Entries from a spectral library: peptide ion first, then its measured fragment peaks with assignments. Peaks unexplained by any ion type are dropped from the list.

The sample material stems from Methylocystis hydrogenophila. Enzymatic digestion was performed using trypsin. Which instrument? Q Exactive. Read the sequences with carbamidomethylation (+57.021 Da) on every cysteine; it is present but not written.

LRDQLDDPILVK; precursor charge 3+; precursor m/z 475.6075
mz=129.1023 abundance=301 label=y1-H2O
mz=130.0864 abundance=235 label=y1-NH3
mz=147.1127 abundance=434 label=y1
mz=246.1810 abundance=191 label=y2
mz=253.1660 abundance=116 label=b2-NH3
mz=257.1429 abundance=105 label=b4++
mz=285.2045 abundance=349 label=y5++
mz=324.2285 abundance=211 label=int PIL
mz=326.1728 abundance=92 label=int DPI
mz=359.2652 abundance=229 label=y3
mz=385.2184 abundance=225 label=b3
mz=441.1998 abundance=92 label=int LDDP
mz=472.3526 abundance=134 label=y4
mz=485.2822 abundance=113 label=a4
mz=513.2782 abundance=999 label=b4
mz=569.4020 abundance=588 label=y5
mz=626.3599 abundance=121 label=b5
mz=684.4297 abundance=163 label=y6
mz=741.3862 abundance=152 label=b6
mz=799.4549 abundance=270 label=y7
mz=856.4147 abundance=235 label=b7
ID confidence: firm, 99%